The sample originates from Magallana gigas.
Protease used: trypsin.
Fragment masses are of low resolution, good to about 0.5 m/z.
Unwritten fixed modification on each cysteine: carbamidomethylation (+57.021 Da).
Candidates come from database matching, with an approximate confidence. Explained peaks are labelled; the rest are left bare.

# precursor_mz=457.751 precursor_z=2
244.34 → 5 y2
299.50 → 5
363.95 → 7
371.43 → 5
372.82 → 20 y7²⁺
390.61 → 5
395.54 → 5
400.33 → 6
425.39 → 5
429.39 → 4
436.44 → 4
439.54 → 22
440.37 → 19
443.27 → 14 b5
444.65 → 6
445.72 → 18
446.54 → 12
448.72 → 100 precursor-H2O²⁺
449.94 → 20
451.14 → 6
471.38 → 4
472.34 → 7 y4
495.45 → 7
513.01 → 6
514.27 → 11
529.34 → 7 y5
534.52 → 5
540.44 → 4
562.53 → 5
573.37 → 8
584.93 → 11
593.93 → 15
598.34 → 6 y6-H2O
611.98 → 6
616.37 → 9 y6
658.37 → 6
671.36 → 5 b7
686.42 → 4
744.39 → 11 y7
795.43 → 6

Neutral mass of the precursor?
Neutral mass: 913.487 Da; formula: (m/z − 1.00728) × 2.

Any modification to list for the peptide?
The answer is no.

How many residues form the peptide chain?
Peptide length = 9 residues.

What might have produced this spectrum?
1. AVQSGEVPK (prob. 0.99)